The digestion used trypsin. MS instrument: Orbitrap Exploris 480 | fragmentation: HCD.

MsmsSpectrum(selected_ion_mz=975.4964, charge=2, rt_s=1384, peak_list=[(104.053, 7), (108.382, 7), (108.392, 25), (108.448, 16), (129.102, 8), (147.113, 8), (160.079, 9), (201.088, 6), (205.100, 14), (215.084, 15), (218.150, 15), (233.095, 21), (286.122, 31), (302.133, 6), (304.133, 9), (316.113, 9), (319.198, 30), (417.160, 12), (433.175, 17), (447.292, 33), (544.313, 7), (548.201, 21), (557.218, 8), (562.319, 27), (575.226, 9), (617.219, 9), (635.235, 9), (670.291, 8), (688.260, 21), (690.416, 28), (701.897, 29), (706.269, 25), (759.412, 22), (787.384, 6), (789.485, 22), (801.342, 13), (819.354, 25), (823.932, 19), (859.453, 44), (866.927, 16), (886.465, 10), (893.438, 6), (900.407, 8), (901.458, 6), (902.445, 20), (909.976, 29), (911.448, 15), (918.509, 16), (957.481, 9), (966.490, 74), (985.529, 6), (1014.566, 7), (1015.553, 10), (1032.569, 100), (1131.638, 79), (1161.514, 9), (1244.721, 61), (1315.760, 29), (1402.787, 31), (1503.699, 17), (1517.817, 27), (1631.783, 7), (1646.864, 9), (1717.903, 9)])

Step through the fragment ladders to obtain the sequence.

The precursor appears at m/z 975.4964 with charge 2+; its neutral mass is 1948.978 Da.

y ions read from the C-terminal end; the starting point is water plus a proton (19.018):
y1 147.113: +128.095 = K
y2 218.150: +71.037 = A
y3 319.198: +101.048 = T
y4 447.292: +128.094 = K
y5 562.319: +115.027 = D
y6 690.416: +128.097 = K
y7 789.485: +99.069 = V
y9 1032.569: +243.084 = possibly D + Q, or E + N, or G + W (order not shown)
y10 1131.638: +99.069 = V
y11 1244.721: +113.083 = L/I
y12 1315.760: +71.039 = A
y13 1402.787: +87.027 = S
y14 1517.817: +115.030 = D
y15 1646.864: +129.047 = E
y16 1717.903: +71.039 = A
The gap from the last y ion to the whole peptide (MH+) is 232.08, which corresponds to possibly M + T (order not shown)

Starting from a proton (1.007), the b series reads from the N-terminus:
b2 233.095: +232.088 = possibly M + T (order not shown)
b3 304.133: +71.038 = A
b4 433.175: +129.042 = E
b5 548.201: +115.026 = D
b6 635.235: +87.034 = S
b7 706.269: +71.034 = A
b8 819.354: +113.085 = L/I
b? 1161.514: +342.160 = a gap that this step does not resolve
b? 1503.699: +342.185 = possibly R + W (order not shown)
b? 1631.783: +128.084 = K
Delta (MH+ - H2O - last b): 300.19 = a gap that this step does not resolve

Putting the steps together: (232.088 Da)AEDSALV(243.084 Da)VKDKTAK. This is not a full sequence. L is written for L/I.

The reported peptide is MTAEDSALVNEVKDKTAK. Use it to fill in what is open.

232.088: MT, 232.088 by calculation
243.084: NE, 243.086 by calculation
Total: 1948.978 Da calculated, 1948.978 Da from the precursor.

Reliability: 99%
Assigned peaks: 147.113 = y1, 218.150 = y2, 319.198 = y3, 447.292 = y4, 562.319 = y5, 690.416 = y6, 789.485 = y7, 1032.569 = y9, 1131.638 = y10, 1244.721 = y11, 1315.760 = y12, 1402.787 = y13, 701.897 = y13(2+), 1517.817 = y14, 759.412 = y14(2+), 1646.864 = y15, 823.932 = y15(2+), 1717.903 = y16, 859.453 = y16(2+), 909.976 = y17(2+), 233.095 = b2, 304.133 = b3, 433.175 = b4, 548.201 = b5, 635.235 = b6, 706.269 = b7, 819.354 = b8, 1161.514 = b11, 1503.699 = b14, 1631.783 = b15, 866.927 = b16(2+), 902.445 = b17(2+), 129.102 = y1-18, 544.313 = y5-18, 1014.566 = y9-18, 901.458 = y17-17(2+), 215.084 = b2-18, 286.122 = b3-18, 617.219 = b6-18, 688.260 = b7-18, 801.342 = b8-18, 900.407 = b9-18, 893.438 = b17-18(2+), 205.100 = a2, 966.490 = parent-18(2+), 201.088 = internal-AE, 302.133 = internal-TAE, 316.113 = internal-AED, 417.160 = internal-TAED, 104.053 = imm(M)